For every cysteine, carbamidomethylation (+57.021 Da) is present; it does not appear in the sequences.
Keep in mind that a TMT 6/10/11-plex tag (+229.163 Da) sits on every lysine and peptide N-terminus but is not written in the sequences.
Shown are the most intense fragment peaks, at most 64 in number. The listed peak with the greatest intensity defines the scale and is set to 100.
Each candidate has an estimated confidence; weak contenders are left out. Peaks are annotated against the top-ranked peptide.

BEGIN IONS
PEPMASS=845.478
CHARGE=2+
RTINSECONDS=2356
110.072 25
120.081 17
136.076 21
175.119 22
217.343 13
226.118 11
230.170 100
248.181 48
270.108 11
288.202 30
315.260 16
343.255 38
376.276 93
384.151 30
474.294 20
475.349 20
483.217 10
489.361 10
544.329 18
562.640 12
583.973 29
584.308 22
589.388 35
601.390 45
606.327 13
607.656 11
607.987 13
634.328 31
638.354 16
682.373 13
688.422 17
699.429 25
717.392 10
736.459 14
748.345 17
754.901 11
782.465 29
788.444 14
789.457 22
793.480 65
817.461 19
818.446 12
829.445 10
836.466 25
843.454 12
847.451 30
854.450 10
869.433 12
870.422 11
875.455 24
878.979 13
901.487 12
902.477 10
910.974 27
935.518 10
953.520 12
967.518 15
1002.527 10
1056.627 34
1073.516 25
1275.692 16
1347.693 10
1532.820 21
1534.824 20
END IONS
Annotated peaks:
376.28: y1
601.39: y4
688.42: y5
789.46: y6
1056.63: y9
1347.69: y11
343.26: b1
474.29: b2
634.33: b3
901.49: b6
1002.53: b7
315.26: a1
606.33: a3
836.47: precursor-H2O²⁺
226.12: internal-PGA
230.17: whole tag
Rank 1: IMCPGLTSPGAK (prob. 0.99)
Modifications: only the fixed ones
Elemental formula: C68[13C]8H130N16[15N]2O20S2
Monoisotopic mass: 1688.9359 Da
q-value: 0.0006
Protein match: Malignant T-cell-amplified sequence 1 (Mcts1, Q4G009)
Protein's organism: Rattus norvegicus
Neutral mass: 1688.941 Da
Cleavage: one end was not made by the enzyme

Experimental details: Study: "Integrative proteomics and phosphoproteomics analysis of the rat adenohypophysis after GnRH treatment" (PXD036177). Sample origin: Rattus norvegicus. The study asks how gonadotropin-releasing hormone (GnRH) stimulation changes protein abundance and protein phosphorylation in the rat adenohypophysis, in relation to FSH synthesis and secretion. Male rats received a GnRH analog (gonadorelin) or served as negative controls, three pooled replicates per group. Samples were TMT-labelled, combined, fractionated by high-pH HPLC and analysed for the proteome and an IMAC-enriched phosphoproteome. Recorded for this sample: material: adenohypophysis; multiplexed conditions: negative control and GnRH (gonadorelin) treated. Proteins were subjected to digestion with trypsin. Which instrument and fragmentation? Q Exactive HF and HCD.